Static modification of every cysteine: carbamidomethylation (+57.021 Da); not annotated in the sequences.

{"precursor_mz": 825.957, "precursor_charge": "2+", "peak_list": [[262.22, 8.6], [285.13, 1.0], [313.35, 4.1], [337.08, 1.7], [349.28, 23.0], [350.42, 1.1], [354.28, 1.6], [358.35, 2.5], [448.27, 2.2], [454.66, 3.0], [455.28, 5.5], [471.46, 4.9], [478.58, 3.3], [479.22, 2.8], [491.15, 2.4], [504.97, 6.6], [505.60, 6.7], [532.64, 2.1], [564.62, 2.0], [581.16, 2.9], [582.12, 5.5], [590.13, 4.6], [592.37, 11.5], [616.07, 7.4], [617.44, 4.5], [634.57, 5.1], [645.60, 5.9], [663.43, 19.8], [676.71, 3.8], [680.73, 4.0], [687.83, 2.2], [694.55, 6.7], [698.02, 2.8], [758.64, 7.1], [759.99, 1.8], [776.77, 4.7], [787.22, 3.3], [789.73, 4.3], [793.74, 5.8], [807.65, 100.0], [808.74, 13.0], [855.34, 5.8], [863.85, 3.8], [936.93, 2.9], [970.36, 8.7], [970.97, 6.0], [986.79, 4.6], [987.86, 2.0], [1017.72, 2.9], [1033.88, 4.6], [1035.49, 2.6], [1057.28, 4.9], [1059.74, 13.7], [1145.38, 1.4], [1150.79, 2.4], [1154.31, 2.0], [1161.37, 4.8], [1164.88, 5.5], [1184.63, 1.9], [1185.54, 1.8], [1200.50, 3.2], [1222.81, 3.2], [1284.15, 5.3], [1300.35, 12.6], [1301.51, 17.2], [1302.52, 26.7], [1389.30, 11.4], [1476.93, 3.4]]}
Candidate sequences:
1) VSYEKSIDLVLAASR	0.90
Modifications: none; Elemental formula: C73H123N19O24; Share of listed intensity explained: 31%; Observed mass: 1649.899 Da; Order taken from the database: V1-I7, D8-L9, V10-A13, S14-R15
Annotated peaks: 262.22 is y2; 807.65 is b7; 1035.49 is b9; 590.13 is b5-NH3; 1301.51 is y12 or b12-NH3; 808.74 is b7 M+1

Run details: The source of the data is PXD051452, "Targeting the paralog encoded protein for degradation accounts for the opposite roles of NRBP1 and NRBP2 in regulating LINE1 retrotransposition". The biological material was derived from Homo sapiens. The proteins had been digested by trypsin. Fragment tolerance: 0.5 m/z.